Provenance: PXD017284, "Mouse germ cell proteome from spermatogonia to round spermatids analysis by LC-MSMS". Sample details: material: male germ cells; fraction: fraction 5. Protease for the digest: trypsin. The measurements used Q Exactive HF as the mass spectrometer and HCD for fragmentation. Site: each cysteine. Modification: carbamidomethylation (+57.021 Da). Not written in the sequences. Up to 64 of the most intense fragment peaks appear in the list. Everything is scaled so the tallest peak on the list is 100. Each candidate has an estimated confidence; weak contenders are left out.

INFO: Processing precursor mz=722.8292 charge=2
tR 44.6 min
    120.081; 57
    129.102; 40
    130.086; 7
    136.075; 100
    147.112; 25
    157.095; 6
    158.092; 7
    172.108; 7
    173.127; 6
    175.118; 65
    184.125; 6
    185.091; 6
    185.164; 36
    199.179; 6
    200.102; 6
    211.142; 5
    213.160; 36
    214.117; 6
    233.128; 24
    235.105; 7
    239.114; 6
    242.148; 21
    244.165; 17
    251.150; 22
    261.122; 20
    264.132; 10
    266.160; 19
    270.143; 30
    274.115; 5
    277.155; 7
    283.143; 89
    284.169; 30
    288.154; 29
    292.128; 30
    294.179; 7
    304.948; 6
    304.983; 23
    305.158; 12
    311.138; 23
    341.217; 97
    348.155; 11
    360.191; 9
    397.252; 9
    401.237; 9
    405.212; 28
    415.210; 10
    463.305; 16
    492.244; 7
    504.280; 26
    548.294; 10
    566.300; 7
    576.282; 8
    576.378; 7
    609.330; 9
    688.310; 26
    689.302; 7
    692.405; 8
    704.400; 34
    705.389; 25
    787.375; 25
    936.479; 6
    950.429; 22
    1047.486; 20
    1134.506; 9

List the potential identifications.
  YFSPYVSADMHK (99%)

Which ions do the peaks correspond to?
y(1) = 147.112, y(2) = 284.169, y(3) = 415.210, y(6) = 688.310, y(7) = 787.375, y(8) = 950.429, y(9) = 1047.486, y(10) = 1134.506, b(2) = 311.138, y(1)-18 = 129.102, y(1)-17 = 130.086, y(2)-18 = 266.160, a(2) = 283.143, int SPY = 348.155, int PYV = 360.191, imm. F = 120.081, imm. Y = 136.075

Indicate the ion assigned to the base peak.
At m/z 136.075 the ion is imm. Y, which denotes the immonium ion of tyrosine.

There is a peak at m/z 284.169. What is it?
At m/z 284.169: y(2), corresponding to the last 2 residues (HK), charge 1+.

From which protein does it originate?
COP9 signalosome complex subunit 1 (Gps1, Q99LD4), residues 357 to 368.